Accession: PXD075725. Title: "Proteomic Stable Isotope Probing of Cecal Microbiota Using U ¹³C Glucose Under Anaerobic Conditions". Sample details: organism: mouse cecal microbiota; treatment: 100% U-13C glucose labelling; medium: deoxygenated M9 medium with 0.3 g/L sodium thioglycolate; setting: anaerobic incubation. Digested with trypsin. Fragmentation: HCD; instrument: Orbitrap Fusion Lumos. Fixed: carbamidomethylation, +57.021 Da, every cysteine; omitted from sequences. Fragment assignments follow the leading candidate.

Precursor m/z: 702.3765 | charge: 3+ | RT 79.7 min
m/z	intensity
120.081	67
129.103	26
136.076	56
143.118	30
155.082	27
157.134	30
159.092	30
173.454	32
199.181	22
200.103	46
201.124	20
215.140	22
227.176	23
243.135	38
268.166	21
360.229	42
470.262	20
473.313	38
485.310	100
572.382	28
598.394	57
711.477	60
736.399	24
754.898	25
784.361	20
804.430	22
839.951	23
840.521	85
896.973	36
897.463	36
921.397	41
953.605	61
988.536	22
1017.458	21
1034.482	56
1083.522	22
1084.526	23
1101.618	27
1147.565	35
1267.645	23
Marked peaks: 784.361 y(6), 1083.522 y(8), 1267.645 y(10), 754.898 y(12)^2+, 804.430 y(13)^2+, 839.951 y(14)^2+, 896.973 y(15)^2+, 200.103 b(3), 159.092 W immonium, 1084.526 y(8) M+1
Likeliest peptide: GAALNAVQIALWLLEHDDR - fairly confident
Modifications: none
Monoisotopic mass: 2104.1065 Da
Precursor error: +0.5 ppm
Share of listed intensity explained: 19%
Bond coverage: 8 of 18
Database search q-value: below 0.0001
Observed mass: 2104.108 Da
Order not shown by the fragments: G1-A3, Q8-I9, A10-L11, W12-L13, L14-R19